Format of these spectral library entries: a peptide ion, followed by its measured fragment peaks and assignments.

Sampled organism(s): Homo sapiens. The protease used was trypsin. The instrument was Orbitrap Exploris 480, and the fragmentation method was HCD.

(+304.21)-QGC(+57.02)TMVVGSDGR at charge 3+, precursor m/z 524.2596
110.071(111)
112.087(56) "imm R-NH3"
115.087(43)
116.071(44)
120.081(35)
125.071(34)
136.076(132)
153.066(52)
157.097(38) "internal VG"
158.092(128) "y_1-NH3+"
171.076(31)
171.149(57)
175.119(478) "y_1+"
183.149(62)
203.121(36)
203.142(36)
211.144(47)
215.114(45) "y_2-NH3+"
217.140(56)
230.170(100)
232.140(414) "y_2+"
245.651(41)
254.164(41)
271.176(30)
280.162(86)
305.214(121) "tag ion"
321.680(93)
322.241(34)
323.225(34)
330.685(108)
349.201(76)
367.245(39)
368.229(129)
376.252(64)
385.256(1000)
388.288(34)
433.273(171) "b_1+"
434.200(36) "y_4+"
442.274(32)
451.320(91)
474.194(38) "y_5-NH3+"
477.299(36)
490.294(167) "b_2+"
491.221(318) "y_5+"
522.357(30)
548.336(47)
559.316(122)
565.363(42)
590.289(351) "y_6+"
622.330(48) "a_3+"
650.325(135) "b_3+"
663.363(424)
689.358(206) "y_7+"
707.345(45)
723.377(66) "a_4+"
733.362(142) "b_4-H2O+"
751.373(267) "b_4+"
820.398(41) "y_8+"
854.417(46) "a_5+"
875.468(35)
882.413(112) "b_5+"
890.485(96)
891.489(123)
892.494(262)
Match probability: 99%

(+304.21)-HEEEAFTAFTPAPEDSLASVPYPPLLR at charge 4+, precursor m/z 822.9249
110.071(114) "imm H"
120.081(620) "imm F"
136.062(49)
136.076(381) "imm Y"
141.102(54) "internal PA-CO"
152.056(151)
169.097(61) "internal PA"
175.119(166) "y_1+"
199.107(75) "internal TP"
227.102(121) "internal PE"
230.170(92)
233.128(104) "internal PY-CO"
249.123(51) "internal FT"
261.123(69) "internal PY"
286.161(60) "b_2++"
298.199(82) "y_5++"
305.214(93) "tag ion"
342.129(245) "internal PED"
350.682(132) "b_3++"
399.725(63)
411.151(117)
415.204(287) "b_4++"
418.298(89)
429.161(117) "internal PEDS"
434.257(55)
441.716(50) "b_5-H2O++"
442.273(93) "b_1+"
450.722(625) "b_5++"
451.319(149)
498.339(51) "y_4+"
510.222(54) "internal PAPED"
510.256(61)
510.761(65)
524.259(113) "b_6++"
535.359(55)
547.340(149)
565.775(542) "b_7-H2O++"
571.315(122) "b_2+"
574.780(112) "b_7++"
578.365(135) "y_5-NH3+"
595.392(228) "y_5+"
601.293(194) "b_8-H2O++"
604.361(51) "y_11-H2O++"
610.298(119) "b_8++"
660.424(109)
706.373(80)
725.351(56) "b_10-H2O++"
734.357(48) "b_10++"
789.467(95)
829.400(80) "b_4+"
853.440(106)
855.507(1000) "y_7+"
858.486(165)
876.499(151)
900.437(138) "b_5+"
968.467(66)
1005.557(66)
1023.569(88)
1041.607(100) "y_9+"
1047.507(76) "b_6+"
1112.645(88) "y_10+"
1154.531(184)
1219.591(69) "b_8+"
1283.574(104)
Match probability: 99%

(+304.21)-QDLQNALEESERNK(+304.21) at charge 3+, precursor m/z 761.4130
110.071(76)
112.051(33)
136.062(52)
136.076(65)
152.057(58)
158.092(22)
173.150(24)
175.119(75)
230.170(279)
248.194(22)
305.215(148) "tag ion"
322.242(28)
323.225(32)
361.236(22) "y_3++"
388.288(52)
420.242(88)
433.275(48) "b_1+"
434.257(71)
451.320(102) "y_1+"
452.247(23)
463.285(42)
487.766(40)
491.278(24)
533.795(24) "y_6++"
535.269(1000)
548.300(150) "b_2+"
565.364(44) "y_2+"
620.358(128)
647.368(51)
648.353(571)
661.385(52) "b_3+"
663.363(22)
704.436(25) "y_3-NH3+"
712.931(30)
717.447(23)
733.446(119)
780.369(31)
789.441(46) "b_4+"
867.969(31) "y_12++"
903.487(33) "b_5+"
925.470(26)
937.535(26) "y_5+"
974.525(34) "b_6+"
1054.541(24)
1055.047(42)
1063.053(56)
1063.555(104)
1064.057(162)
1066.583(24) "y_6+"
1195.626(34) "y_7+"
1308.708(28) "y_8+"
1379.746(23) "y_9+"
1493.786(29) "y_10+"
1577.805(23)
1579.806(35)
1580.820(45)
1621.850(22) "y_11+"
1694.821(28)
1897.931(22)
1952.959(28)
1954.966(31)
1967.974(41)
1969.979(63)
1971.989(85)
Match probability: 99%

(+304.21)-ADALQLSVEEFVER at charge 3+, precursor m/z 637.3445
120.081(80) "imm F"
158.092(28) "y_1-NH3+"
159.113(91) "internal SV-CO"
175.119(224) "y_1+"
183.113(61) "internal LS-H2O"
187.108(42) "internal SV"
189.087(37)
197.128(25)
199.071(29)
201.123(70) "internal LS"
217.082(84)
219.149(27)
225.123(32)
229.118(60) "internal VE"
230.170(37)
231.097(25) "internal EE-CO"
241.082(46) "internal EE-H2O"
242.150(39) "internal LQ"
259.092(95) "internal EE"
269.125(30)
287.135(47) "y_2-NH3+"
294.145(25)
304.162(54) "y_2+"
305.214(25) "tag ion"
311.171(34)
312.155(29)
338.204(58)
346.125(29)
376.251(55) "b_1+"
386.203(31) "y_3-NH3+"
388.150(30) "internal EEF-H2O"
403.230(47) "y_3+"
406.161(41) "internal EEF"
434.257(78)
445.192(28) "internal SVEE"
491.279(402) "b_2+"
534.321(70) "a_3+"
547.341(51)
550.299(139) "y_4+"
561.312(66)
562.316(1000) "b_3+"
603.359(28)
604.363(326)
647.405(83) "a_4+"
674.397(30)
675.400(445) "b_4+"
679.341(154) "y_5+"
689.452(72)
692.425(32)
716.444(40)
717.447(458)
775.464(28) "a_5+"
790.373(43) "y_6-H2O+"
803.458(223) "b_5+"
808.383(254) "y_6+"
830.531(105)
899.553(64)
907.452(151) "y_7+"
917.563(34)
976.475(25) "y_8-H2O+"
985.562(31) "b_7-H2O+"
994.484(307) "y_8+"
1046.605(34)
1107.569(129) "y_9+"
Match probability: 99%

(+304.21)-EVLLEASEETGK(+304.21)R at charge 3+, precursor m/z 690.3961
110.071(621)
136.076(316)
152.057(131)
173.149(125)
175.119(215) "y_1+"
230.170(1000)
297.201(103)
305.214(452) "tag ion"
333.188(151)
388.288(237)
406.262(85) "a_1+"
409.720(101)
433.274(141)
434.257(370) "b_1+"
451.320(896)
491.252(99)
526.748(166)
533.325(327) "b_2+"
543.844(92)
550.388(241)
551.278(176)
562.316(199)
565.363(203)
582.399(117)
621.424(194)
622.878(226)
646.409(193) "b_3+"
648.352(388)
674.401(91)
676.395(105)
688.398(153)
692.463(159)
693.421(138)
707.332(113)
723.917(130)
724.420(209)
748.416(138)
759.495(120) "b_4+"
759.937(156)
777.395(262)
818.426(217)
849.464(196)
877.438(95)
888.535(98) "b_5+"
905.452(285)
956.578(98)
957.064(207)
957.534(235)
990.520(89)
1110.610(100) "y_7+"
1181.643(156) "y_8+"
1292.702(86)
1310.688(163) "y_9+"
1363.748(108)
1423.773(117) "y_10+"
1536.856(107) "y_11+"
1754.000(98)
1754.926(102)
1755.998(102)
1756.975(159)
1758.015(211)
1758.946(305)
1759.976(209)
1760.934(202)
Match probability: 99%